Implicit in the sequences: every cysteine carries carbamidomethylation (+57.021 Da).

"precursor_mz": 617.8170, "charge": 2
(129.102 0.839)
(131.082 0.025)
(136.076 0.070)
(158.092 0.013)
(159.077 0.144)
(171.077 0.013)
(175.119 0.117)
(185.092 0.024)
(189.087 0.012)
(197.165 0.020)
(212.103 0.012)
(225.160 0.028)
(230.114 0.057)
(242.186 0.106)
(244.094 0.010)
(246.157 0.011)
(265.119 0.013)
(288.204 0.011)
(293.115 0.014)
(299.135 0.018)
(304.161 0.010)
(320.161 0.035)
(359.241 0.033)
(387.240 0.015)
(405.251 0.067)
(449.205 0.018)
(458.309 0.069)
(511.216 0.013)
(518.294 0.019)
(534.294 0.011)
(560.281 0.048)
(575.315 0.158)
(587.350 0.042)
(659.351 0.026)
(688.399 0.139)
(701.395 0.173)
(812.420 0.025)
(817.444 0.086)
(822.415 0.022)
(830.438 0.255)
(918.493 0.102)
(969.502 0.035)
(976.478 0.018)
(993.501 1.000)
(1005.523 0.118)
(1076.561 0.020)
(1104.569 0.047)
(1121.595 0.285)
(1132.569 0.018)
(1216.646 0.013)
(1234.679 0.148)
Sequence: TGASTEIGTIER (99%)
Modified residues: none
Formula: C50H87N15O21
Calculated monoisotopic mass: 1233.6201 Da
Share of listed intensity explained: 22%
Bonds covered: 9 of 11
Protein match: Probable calcium-transporting ATPase (TBA1, P35315)
Protein positions: 225-236
Organism: Trypanosoma brucei
Neutral mass: 1233.619 Da
Identified fragments:
131.082	a(2)
158.092	y(1)-NH3
159.077	b(2)
175.119	y(1)
212.103	b(3)-H2O
230.114	b(3)
299.135	b(4)-H2O
304.161	y(2)
518.294	y(4)
575.315	y(5)
688.399	y(6)
817.444	y(7)
918.493	y(8)
1005.523	y(9)
1076.561	y(10)

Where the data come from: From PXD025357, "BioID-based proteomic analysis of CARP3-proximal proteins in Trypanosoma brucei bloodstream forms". Organism: Trypanosoma brucei. Sample details: material: cells; time: bloodstream form. Proteins were proteolysed with trypsin. Which instrument? Q Exactive. Charge deconvolution was applied to those fragments whose charge was readable.